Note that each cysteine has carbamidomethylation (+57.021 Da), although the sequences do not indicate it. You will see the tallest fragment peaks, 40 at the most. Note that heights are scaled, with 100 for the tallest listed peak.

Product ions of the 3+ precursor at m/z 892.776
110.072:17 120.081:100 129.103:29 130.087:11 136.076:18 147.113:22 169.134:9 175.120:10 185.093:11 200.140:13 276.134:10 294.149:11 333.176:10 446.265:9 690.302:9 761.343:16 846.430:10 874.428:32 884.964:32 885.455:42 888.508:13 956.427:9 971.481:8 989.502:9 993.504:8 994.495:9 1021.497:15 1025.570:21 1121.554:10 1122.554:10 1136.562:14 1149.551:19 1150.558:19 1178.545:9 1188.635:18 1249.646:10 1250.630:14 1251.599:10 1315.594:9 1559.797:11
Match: KPVEGYDISFLITNFHTEQM[+15.9949]YK [possible]
Peak assignments: 110.072 [imm(H)], 120.081 [imm(F)], 129.103 [y1-H2O], 130.087 [y1-NH3], 136.076 [imm(Y)], 147.113 [y1], 971.481 [b9-H2O], 989.502 [b9], 1136.562 [b10], 1249.646 [b11], 1559.797 [b14-H2O]

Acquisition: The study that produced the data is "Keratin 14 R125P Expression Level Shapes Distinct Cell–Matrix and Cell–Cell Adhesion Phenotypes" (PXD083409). The sample comes from Homo sapiens. Sample conditions: material: integrin adhesion complexes from keratinocytes; time: 72 h culture; extract: DTBP-crosslinked integrin adhesion complex isolation, in-gel trypsin digestion. For digestion, trypsin was used. Instrument of acquisition: Q Exactive HF.